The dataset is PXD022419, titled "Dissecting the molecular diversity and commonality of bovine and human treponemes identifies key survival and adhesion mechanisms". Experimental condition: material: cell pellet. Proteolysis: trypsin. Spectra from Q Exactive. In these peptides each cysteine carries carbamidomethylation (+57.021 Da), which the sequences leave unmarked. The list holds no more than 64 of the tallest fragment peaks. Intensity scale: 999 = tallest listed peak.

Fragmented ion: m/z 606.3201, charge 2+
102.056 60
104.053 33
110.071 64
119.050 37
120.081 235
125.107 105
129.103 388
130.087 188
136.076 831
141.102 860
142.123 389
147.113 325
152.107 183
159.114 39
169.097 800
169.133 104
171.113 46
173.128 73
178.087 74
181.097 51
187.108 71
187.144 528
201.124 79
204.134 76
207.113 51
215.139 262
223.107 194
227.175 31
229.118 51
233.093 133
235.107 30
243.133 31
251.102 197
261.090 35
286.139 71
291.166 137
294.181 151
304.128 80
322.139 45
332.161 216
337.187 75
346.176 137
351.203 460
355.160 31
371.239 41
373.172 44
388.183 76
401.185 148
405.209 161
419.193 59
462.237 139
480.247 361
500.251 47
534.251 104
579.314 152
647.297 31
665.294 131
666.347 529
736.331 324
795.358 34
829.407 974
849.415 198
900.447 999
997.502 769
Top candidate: LTPAYSVEGFK (0.99)
Formula: C57H86N12O17
Theoretical neutral mass: 1210.6234 Da
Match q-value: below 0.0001
Precursor neutral mass: 1210.626 Da
Stretches of unproven order: L1-T2
Fragment ions:
- 147.113: y1+
- 294.181: y2+
- 351.203: y3+
- 480.247: y4+
- 579.314: y5+
- 666.347: y6+
- 829.407: y7+
- 900.447: y8+
- 997.502: y9+
- 215.139: b2+
- 129.103: y1-H2O+
- 130.087: y1-NH3+
- 462.237: y4-H2O+
- 187.144: a2+
- 141.102: int(PA-CO)
- 159.114: int(SV-CO)
- 169.097: int(PA)
- 187.108: int(SV)
- 201.124: int(VE-CO)
- 207.113: int(AY-CO)
- 229.118: int(VE)
- 235.107: int(AY)
- 286.139: int(VEG)
- 304.128: int(AYS-H2O)
- 322.139: int(AYS)
- 332.161: int(PAY)
- 373.172: int(SVEG)
- 419.193: int(PAYS)
- 102.056: E immonium
- 120.081: F immonium
- 136.076: Y immonium
Probably co-isolated: YSILAMENSGK (2+, m/z 606.80): y2+ 204.134, b2+ 251.102, y3+ 291.166, y4+ 405.209, y5+ 534.251, y6+ 665.294, y7+ 736.331, y8+ 849.415